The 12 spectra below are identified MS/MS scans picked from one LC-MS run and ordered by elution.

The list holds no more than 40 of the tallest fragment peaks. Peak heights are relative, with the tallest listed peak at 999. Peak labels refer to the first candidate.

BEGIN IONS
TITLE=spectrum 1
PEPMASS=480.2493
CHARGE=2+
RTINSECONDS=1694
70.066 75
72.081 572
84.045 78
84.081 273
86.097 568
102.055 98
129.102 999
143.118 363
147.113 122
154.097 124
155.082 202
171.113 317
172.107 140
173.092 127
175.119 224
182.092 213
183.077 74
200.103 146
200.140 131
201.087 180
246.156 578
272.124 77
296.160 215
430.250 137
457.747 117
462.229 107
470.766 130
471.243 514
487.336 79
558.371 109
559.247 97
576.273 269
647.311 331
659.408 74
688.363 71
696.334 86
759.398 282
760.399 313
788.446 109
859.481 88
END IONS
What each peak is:
175.12	y1 +R
246.16	y2 +A
462.23	y4 +TD
576.27	y5 +N
647.31	y6 +A
760.40	y7 +L
200.10	b2 +QA
559.25	y5-17
182.09	b2-18
183.08	b2-17
296.16	b3-17
696.33	b7-18
172.11	a2
471.24	parent-18(2+)
84.05	imm(Q-17)
86.10	imm(L/I)
Top candidate: QALANTDAR - high, 99%

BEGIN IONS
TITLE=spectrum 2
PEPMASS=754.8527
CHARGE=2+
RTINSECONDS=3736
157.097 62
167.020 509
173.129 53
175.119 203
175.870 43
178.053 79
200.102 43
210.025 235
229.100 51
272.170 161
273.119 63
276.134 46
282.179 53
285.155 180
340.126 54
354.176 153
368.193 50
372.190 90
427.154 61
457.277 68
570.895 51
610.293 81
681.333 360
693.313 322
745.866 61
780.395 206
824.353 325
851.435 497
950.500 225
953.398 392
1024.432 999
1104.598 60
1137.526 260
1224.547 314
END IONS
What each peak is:
175.12	y1 +R
693.31	y7
824.35	y8 +M
953.40	y9 +E
1024.43	y10 +A
1137.53	y11 +I
1224.55	y12 +S
157.10	b2 +VG
285.16	b3 +Q
372.19	b4 +S
273.12	y2-17
354.18	b4-18
Top candidate: VGQSIAEMGSTGTDR - high, 99%
Probable second peptide in the scan: ISGGGGEVAVAGSQYR [z=2] - y5 610.29, y6 681.33, y7 780.40, y8 851.44, y9 950.50

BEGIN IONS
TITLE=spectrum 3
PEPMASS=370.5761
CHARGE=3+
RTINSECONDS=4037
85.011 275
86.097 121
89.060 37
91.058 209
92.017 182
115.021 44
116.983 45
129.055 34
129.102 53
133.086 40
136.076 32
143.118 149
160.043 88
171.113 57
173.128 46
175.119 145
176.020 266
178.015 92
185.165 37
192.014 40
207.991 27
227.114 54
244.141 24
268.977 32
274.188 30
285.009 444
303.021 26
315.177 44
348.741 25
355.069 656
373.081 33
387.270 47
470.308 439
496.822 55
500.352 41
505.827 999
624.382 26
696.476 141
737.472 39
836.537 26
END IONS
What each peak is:
175.12	y1 +R
274.19	y2 +V
387.27	y3 +L
500.35	y4 +L
696.48	y6 +PV
348.74	y6(2+)
470.31	y8(2+) +SR
505.83	y9(2+) +A
171.11	b2 +VA
836.54	b8
496.82	y9-18(2+)
143.12	a2
244.14	int SR
315.18	int ASR
86.10	imm(L/I)
Top candidate: VASRPVLLVR - high, 99%

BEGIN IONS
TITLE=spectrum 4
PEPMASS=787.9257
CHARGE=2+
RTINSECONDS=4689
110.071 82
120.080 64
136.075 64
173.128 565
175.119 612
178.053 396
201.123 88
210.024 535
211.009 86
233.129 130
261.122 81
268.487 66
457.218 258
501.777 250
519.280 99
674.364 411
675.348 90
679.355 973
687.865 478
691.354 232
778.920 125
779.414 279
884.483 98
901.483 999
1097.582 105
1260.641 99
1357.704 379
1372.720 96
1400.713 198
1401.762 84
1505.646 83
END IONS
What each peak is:
175.12	y1 +R
691.35	y6
901.48	y8 +PL
687.87	y12(2+)
201.12	b2 +SI
674.36	b6
884.48	b8 +PL
1400.71	b13
1097.58	y10-17
1260.64	y11-17
1357.70	y12-17
679.36	y12-17(2+)
173.13	a2
778.92	parent-18(2+)
779.41	parent-17(2+)
233.13	int PY-28
261.12	int PY
136.08	imm(Y)
Top candidate: SIPYGRPLPGQAYR - fairly high, 90%

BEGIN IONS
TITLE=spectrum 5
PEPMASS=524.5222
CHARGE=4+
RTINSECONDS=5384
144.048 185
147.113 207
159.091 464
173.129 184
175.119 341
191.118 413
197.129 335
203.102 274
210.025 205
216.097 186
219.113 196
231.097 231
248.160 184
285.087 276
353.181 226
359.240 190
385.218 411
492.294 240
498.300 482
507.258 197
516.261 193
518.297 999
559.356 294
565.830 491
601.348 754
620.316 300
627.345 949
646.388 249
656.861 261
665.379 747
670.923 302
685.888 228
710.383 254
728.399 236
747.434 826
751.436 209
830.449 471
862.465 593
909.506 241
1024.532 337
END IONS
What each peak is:
147.11	y1 +K
248.16	y2 +T
751.44	y6
909.51	y8 +GT
1024.53	y9 +D
620.32	y11(2+) +SQ
385.22	b3 +LRD
498.30	b4 +L
627.35	b5 +E
728.40	b6 +T
710.38	b6-18
Top candidate: LRDLETQSQDGTFDKLTK - high, 99%

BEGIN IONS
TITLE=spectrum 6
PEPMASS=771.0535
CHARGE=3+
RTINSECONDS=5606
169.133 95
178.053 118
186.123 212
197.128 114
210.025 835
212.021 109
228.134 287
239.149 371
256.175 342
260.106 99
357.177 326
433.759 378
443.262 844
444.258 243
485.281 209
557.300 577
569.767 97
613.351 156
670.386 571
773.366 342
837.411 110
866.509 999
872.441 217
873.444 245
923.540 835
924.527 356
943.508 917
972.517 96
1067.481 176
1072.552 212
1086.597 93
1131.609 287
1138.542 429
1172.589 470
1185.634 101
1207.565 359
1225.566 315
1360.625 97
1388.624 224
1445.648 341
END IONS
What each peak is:
443.26	y4
557.30	y5 +N
670.39	y6 +I
866.51	y8 +PV
433.76	y8(2+)
923.54	y9 +G
1086.60	y10 +Y
256.18	b2 +VR
1067.48	b10
1138.54	b11 +A
569.77	b11(2+)
1225.57	b12 +S
1388.62	b13 +Y
1445.65	b14 +G
239.15	b2-17
1207.57	b12-18
1360.63	a13
169.13	int PV-28
197.13	int PV
228.13	int IN
Top candidate: VRPGPWDDSGASYGPVINPQAK - fairly high, 90%

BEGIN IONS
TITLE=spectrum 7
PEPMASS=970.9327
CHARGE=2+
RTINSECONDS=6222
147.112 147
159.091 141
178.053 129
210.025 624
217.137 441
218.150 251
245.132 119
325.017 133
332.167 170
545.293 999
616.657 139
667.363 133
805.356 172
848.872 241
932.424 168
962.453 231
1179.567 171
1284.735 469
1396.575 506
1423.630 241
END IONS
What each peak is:
147.11	y1 +K
218.15	y2 +A
545.29	y5 +PTE
1423.63	y12
805.36	y13(2+) +W
848.87	y14(2+) +S
245.13	b2 +ML
332.17	b3 +S
1396.58	b11
217.14	a2
159.09	imm(W)
Top candidate: MLSWDEFDKEDPTEAK - fairly high, 90%

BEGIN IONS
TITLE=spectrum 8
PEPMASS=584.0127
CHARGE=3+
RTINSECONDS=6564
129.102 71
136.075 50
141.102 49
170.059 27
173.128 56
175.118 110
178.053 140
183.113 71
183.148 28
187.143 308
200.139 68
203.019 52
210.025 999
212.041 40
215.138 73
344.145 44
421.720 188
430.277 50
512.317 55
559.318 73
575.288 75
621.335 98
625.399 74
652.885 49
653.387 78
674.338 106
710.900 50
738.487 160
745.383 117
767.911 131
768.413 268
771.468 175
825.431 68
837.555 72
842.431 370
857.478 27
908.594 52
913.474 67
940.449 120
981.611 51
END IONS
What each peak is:
175.12	y1 +R
430.28	y4 +IAA
559.32	y5 +E
674.34	y6 +D
745.38	y7 +A
842.43	y8 +P
421.72	y8(2+)
913.47	y9 +A
512.32	b5
625.40	b6 +L
738.49	b7 +L
837.56	b8 +V
908.59	b9 +A
141.10	b3-18(2+)
Top candidate: KLGNVLLVAPADEIAAR - high, 99%

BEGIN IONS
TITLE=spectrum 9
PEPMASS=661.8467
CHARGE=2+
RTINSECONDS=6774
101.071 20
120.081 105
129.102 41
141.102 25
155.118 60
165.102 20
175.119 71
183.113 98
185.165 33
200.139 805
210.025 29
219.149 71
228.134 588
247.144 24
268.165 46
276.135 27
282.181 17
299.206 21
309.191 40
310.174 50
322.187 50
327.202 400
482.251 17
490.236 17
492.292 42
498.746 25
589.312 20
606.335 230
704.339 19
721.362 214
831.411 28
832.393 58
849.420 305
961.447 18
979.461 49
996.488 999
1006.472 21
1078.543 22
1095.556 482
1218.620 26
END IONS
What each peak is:
175.12	y1 +R
322.19	y2 +F
492.29	y4 +GL
606.34	y5 +N
721.36	y6 +D
849.42	y7 +Q
996.49	y8 +F
498.75	y8(2+)
1095.56	y9 +V
228.13	b2 +NL
327.20	b3 +V
589.31	y5-17
704.34	y6-17
832.39	y7-17
979.46	y8-17
490.24	y8-17(2+)
309.19	b3-18
310.17	b3-17
200.14	a2
299.21	a3
219.15	int VF-28
247.14	int VF
276.14	int FQ
101.07	imm(Q)
120.08	imm(F)
Top candidate: NLVFQDNGLFR - high, 99%

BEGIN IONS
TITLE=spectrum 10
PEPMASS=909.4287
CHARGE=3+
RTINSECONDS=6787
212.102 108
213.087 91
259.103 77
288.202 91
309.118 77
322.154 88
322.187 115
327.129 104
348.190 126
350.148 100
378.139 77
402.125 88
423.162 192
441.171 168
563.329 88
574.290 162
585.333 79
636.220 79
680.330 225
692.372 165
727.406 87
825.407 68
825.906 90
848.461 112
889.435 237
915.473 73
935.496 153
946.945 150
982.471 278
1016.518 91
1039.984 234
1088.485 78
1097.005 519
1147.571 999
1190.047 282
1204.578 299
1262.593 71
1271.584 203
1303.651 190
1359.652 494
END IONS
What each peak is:
288.20	y2 +LR
585.33	y5 +PAE
825.41	y14(2+)
889.44	y15(2+) +Q
946.95	y16(2+) +D
982.47	y17(2+) +A
1039.98	y18(2+) +D
1097.01	y19(2+) +N
1190.05	y20(2+) +W
1271.58	y21(2+) +Y
348.19	b3 +AIY
1088.49	y19-17(2+)
825.91	y14(2+) iso1
Top candidate: AIYWNDADQGTSYREEEIPAELR - fairly high, 90%

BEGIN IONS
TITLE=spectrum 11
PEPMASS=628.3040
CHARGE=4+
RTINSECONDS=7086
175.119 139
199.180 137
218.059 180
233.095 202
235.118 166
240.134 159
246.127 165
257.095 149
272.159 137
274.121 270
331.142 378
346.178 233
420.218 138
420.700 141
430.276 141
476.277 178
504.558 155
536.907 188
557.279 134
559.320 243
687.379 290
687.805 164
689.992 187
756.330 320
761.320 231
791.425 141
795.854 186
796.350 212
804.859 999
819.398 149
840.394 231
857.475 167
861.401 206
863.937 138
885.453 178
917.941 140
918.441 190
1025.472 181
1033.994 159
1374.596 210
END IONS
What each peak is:
175.12	y1 +R
420.22	y4 +SSA
557.28	y5 +H
840.39	y8 +GPE
420.70	y8(2+)
1025.47	y10 +GQ
1374.60	y13 +GYE
687.81	y13(2+)
756.33	y14(2+) +H
504.56	y14(3+)
804.86	y15(2+) +P
536.91	y15(3+)
861.40	y16(2+) +L
917.94	y17(2+) +L
1033.99	y19(2+) +TM
274.12	b2 +LC(cam)
331.14	b3 +G
795.85	y15-18(2+)
796.35	y15-17(2+)
246.13	a2
218.06	int C(cam)G
233.10	int TM
235.12	int PH
272.16	int GLT
346.18	int LTM
918.44	y17(2+) iso1
Top candidate: LC(cam)GLTMLLPHGYEGQGPEHSSAR - high, 99%

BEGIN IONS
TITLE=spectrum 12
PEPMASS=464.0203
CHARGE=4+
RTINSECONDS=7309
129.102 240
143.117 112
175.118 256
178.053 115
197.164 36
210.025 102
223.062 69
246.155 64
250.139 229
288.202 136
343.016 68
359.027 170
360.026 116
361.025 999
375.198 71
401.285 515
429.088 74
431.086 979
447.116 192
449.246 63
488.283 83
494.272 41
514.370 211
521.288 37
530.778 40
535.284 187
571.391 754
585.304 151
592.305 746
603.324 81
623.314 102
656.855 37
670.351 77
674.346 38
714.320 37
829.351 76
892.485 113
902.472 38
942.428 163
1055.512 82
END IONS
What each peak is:
175.12	y1 +R
288.20	y2 +L
401.29	y3 +L
514.37	y4 +I
571.39	y5 +G
535.28	b10(2+)
592.31	b11(2+) +N
670.35	b13(2+) +VG
Top candidate: KLLDEGRAGENVGILLR - fairly high, 90%

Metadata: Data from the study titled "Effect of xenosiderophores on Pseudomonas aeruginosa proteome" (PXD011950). The analysed material came from Pseudomonas aeruginosa PAO1. Recorded for this sample: strain: PAO1; material: cell lysate; medium: iron-starvation medium. enzyme=trypsin. Instrument | Q Exactive.